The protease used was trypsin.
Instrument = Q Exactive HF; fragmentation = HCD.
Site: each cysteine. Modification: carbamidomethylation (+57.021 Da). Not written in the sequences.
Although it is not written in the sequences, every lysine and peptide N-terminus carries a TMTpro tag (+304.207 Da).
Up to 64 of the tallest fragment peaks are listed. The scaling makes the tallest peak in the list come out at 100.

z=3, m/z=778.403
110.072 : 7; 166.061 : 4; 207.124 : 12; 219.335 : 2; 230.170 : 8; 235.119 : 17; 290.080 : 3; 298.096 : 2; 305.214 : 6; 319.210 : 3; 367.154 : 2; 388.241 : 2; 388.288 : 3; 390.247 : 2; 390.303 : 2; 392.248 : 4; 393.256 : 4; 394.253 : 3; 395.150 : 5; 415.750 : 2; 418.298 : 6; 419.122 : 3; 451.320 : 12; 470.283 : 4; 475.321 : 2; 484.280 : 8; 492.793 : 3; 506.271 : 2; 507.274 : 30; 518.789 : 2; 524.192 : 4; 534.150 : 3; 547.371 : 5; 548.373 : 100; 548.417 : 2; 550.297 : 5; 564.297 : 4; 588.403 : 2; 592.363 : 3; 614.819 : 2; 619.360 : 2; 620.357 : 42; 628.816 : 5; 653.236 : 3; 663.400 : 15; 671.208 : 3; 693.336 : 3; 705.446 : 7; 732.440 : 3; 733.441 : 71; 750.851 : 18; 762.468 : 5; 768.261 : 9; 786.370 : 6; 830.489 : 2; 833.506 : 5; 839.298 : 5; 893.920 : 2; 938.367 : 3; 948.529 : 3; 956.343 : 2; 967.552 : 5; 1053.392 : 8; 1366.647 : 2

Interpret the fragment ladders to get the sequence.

The precursor has m/z 778.403 and charge 3+, which gives a neutral mass of 2332.187 Da.

y ladder, starting at 19.018 for water plus a proton, read from the C-terminus:
y1 451.320: +432.302 = K(+304.21)
y2 548.373: +97.053 = P
y3 663.400: +115.027 = D
y4 762.468: +99.068 = V
y5 833.506: +71.038 = A
y6 948.529: +115.023 = D
y? 1366.647: +418.118 = an open gap
Last y ion to whole peptide (MH+): 966.55 = an open gap

b series, N-terminal residue first, counted from a proton (1.007):
b1 392.248: +391.241 = S with the terminal +304.21
b2 507.274: +115.026 = D
b3 620.357: +113.083 = L/I
b4 733.441: +113.084 = L/I
b5 830.489: +97.048 = P
b6 967.552: +137.063 = H

These steps get as far as SDLLPH[418.118]DAVDPK, leaving the gaps open. Each L may be isoleucine.

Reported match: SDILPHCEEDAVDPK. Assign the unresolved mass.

418.118: C[+57.0215]EE, 418.116 by calculation
Calculated mass 2332.187 Da; observed 2332.187 Da.

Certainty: 99%
Annotated peaks:
imm. H 110.072
int(PH-CO) 207.124
int(PH) 235.119
int(CE) 290.080
int(HC) 298.096
whole tag 305.214
b(1) 392.248
int(PHC) 395.150
int(CEE) 419.122
y(1) 451.320
b(6)^2 484.280
b(2) 507.274
int(PHCE) 524.192
int(CEED) 534.150
y(2) 548.373
b(7)^2 564.297
a(3) 592.363
b(3) 620.357
b(8)^2 628.816
int(PHCEE) 653.236
y(3) 663.400
b(9)^2 693.336
a(4) 705.446
b(4) 733.441
b(10)^2 750.851
y(4) 762.468
int(PHCEED) 768.261
b(11)^2 786.370
b(5) 830.489
y(5) 833.506
y(6) 948.529
b(6) 967.552
y(9) 1366.647